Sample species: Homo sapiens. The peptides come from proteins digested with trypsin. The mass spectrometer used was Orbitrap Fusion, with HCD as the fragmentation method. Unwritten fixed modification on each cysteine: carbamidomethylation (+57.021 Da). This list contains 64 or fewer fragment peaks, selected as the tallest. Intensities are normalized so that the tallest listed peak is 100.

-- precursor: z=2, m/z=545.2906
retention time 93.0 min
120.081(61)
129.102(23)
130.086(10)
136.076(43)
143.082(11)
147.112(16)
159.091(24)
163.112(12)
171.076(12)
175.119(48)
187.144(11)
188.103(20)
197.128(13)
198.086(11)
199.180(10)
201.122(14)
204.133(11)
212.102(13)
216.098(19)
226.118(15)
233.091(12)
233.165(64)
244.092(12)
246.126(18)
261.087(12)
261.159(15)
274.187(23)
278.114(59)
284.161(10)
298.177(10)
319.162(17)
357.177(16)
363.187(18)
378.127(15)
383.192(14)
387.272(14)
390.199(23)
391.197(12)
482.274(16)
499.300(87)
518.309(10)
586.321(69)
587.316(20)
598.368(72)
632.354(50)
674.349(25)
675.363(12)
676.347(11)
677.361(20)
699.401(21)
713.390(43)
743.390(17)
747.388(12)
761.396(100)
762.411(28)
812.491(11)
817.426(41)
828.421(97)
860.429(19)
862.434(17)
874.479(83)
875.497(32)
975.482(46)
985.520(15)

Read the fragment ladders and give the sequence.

Precursor at m/z 545.2906 and 2+, hence neutral mass 1088.567 Da.

Starting from water plus a proton (19.018), the y series reads from the C-terminus:
y1 175.119: +156.101 = R
y2 274.187: +99.068 = V
y3 387.272: +113.085 = L/I
y4 518.309: +131.037 = M
y5 632.354: +114.045 = N
y6 761.396: +129.042 = E
y7 874.479: +113.083 = L/I
Mass difference, last y ion to MH+: 215.09 = a gap that fits N + T, or Q + S (order open)

So far the sequence reads (215.09 Da)LENMLVR, with masses in place of the unread parts. Any L could be I.

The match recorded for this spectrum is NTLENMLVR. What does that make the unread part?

The gap of 215.09 is NT, calculated 215.091.
Its calculated mass is 1088.565 Da, and the precursor gives 1088.567.

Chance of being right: 0.99
Explained peaks: 761.396 (y6), 874.479 (y7), 632.354 (y5), 175.119 (y1), 274.187 (y2), 188.103 (a2), 216.098 (b2), 743.390 (y6-H2O), 357.177 (internal LEN), 387.272 (y3), 198.086 (b2-H2O), 518.309 (y4)
Probable co-eluting peptide: LFDDVPQVR, charge 2, m/z 544.79; its peaks: 261.159 (b2), 499.300 (y4), 598.368 (y5), 713.390 (y6), 828.421 (y7), 975.482 (y8)